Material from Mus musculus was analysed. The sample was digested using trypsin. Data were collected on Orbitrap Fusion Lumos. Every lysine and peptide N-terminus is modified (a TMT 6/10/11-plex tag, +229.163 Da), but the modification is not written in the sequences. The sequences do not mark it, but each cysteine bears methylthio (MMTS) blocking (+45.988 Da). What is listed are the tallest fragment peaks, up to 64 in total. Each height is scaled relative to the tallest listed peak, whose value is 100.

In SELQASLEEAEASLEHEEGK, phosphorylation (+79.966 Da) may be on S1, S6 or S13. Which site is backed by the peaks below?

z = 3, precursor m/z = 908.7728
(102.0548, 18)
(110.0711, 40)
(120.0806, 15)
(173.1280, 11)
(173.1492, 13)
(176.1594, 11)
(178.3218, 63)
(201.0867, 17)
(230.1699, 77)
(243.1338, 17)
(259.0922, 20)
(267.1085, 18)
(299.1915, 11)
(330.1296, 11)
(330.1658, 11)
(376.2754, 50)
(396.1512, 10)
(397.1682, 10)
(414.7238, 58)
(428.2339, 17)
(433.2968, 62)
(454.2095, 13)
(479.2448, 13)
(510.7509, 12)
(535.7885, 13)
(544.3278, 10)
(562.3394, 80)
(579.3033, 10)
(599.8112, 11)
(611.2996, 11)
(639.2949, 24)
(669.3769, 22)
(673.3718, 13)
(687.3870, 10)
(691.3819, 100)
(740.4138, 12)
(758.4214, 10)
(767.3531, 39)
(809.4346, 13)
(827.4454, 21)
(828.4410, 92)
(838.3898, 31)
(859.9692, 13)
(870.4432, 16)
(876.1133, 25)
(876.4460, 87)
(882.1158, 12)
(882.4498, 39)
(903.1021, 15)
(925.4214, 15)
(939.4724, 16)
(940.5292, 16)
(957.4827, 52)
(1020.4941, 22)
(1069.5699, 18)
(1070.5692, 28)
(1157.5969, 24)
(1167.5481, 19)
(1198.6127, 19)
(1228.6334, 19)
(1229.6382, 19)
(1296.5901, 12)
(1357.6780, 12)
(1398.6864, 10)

The modification sits at S1, so the peptide is S(+79.97)ELQASLEEAEASLEHEEGK. Compatible with b(3) at 639.2949, b(4) at 767.3531 and b(5) at 838.3898: S1. Not compatible: S6. The modification must be on S1, not on S13, to fit b(3) at 639.2949, b(4) at 767.3531 and b(5) at 838.3898.

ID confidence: confident, 99%
Labelled peaks:
imm. E: 102.0548
imm. H: 110.0711
EA internal: 201.0867
whole tag: 230.1699
EL internal: 243.1338
EE internal: 259.0922
EH internal: 267.1085
EEA internal: 330.1296
SLE internal: 330.1658
y(1): 376.2754
EHE internal: 396.1512
b(1): 397.1682
y(5)^2: 414.7238
b(2)-H3PO4: 428.2339
y(2): 433.2968
y(6)^2: 479.2448
y(7)^2: 535.7885
y(3)-H2O: 544.3278
y(3): 562.3394
y(8)^2: 579.3033
a(3): 611.2996
b(3): 639.2949
b(4)-H3PO4: 669.3769
y(4)-H2O: 673.3718
y(4): 691.3819
b(5)-H3PO4: 740.4138
b(4): 767.3531
b(6)-H3PO4: 827.4454
y(5): 828.4410
b(5): 838.3898
parent-H3PO4^3: 876.1133
parent-NH3^3: 903.1021
b(6): 925.4214
y(6)-H2O: 939.4724
b(7)-H3PO4: 940.5292
y(6): 957.4827
b(7)-H2O: 1020.4941
b(8)-H3PO4: 1069.5699
y(7): 1070.5692
y(8): 1157.5969
b(8): 1167.5481
b(9)-H3PO4: 1198.6127
y(9): 1228.6334
y(9)+i: 1229.6382
b(9): 1296.5901
y(10): 1357.6780
b(11)-H3PO4: 1398.6864